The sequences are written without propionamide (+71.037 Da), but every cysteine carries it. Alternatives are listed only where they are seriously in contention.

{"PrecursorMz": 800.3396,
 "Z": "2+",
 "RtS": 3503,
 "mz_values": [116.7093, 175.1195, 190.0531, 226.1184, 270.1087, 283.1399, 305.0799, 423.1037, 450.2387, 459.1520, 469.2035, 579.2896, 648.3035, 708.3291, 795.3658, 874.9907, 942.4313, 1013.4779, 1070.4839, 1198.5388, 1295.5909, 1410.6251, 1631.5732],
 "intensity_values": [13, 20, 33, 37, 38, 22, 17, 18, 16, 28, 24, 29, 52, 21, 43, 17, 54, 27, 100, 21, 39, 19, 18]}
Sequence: (+42.01)-M(+15.99)DPGAGAFSEEQFR
Match confidence: near certain, 99%
Runners-up: -
Modifications: acetylation on the N-terminus and oxidation on M1 | Precursor error: -1.5 ppm | Matched intensity: 87% | From protein: Phosphatidylcholine transfer protein (PCTP, P02720) | Observed mass: 1598.665 Da | Order not fixed by the main ion series: Q12-F13
Peaks accounted for: 175.1195 is y1, 190.0531 is b1, 226.1184 is int PGA, 270.1087 is int DPG, 283.1399 is int PGAG, 305.0799 is b2, 450.2387 is y3, 459.1520 is b4, 579.2896 is y4, 648.3035 is y12 2+, 708.3291 is y5, 795.3658 is y6, 942.4313 is y7, 1013.4779 is y8, 1070.4839 is y9, 1198.5388 is y11, 1295.5909 is y12, 1410.6251 is y13

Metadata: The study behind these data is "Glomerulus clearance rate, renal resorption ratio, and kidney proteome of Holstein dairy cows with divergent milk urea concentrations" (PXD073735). The sample was sourced from Bos taurus. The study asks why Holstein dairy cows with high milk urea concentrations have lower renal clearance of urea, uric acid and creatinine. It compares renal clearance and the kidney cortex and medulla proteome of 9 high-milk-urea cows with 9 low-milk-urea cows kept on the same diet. Sample details: strain: German Holstein; material: kidney cortex and medulla; medium: total mixed ration, 15% crude protein. Protein cleavage by trypsin. Data acquired on Q Exactive HF.